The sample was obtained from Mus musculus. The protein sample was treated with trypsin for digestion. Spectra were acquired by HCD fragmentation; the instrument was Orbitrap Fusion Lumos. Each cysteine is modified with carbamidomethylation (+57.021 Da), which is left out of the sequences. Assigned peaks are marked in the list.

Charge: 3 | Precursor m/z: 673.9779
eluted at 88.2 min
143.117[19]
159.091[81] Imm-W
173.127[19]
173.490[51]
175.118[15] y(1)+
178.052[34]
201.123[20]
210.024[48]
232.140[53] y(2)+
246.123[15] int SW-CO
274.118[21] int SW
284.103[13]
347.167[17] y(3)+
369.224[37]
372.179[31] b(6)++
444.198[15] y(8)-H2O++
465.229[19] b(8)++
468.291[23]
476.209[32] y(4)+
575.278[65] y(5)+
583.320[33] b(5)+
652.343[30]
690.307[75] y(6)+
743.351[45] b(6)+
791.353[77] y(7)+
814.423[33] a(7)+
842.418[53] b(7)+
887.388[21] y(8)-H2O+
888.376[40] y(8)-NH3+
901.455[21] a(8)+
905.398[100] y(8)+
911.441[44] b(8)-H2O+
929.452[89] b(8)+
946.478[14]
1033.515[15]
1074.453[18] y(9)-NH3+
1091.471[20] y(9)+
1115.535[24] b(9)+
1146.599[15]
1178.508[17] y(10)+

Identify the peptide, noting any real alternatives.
{"SERPICVSWNTDVEDGR": "99%"}

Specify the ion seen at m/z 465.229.
For m/z 465.229, the assignment is b(8)++: the first 8 residues (SERPICVS), charge 2+.

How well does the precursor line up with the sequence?
The mass error is +0.1 ppm, as the calculated m/z is 673.9778.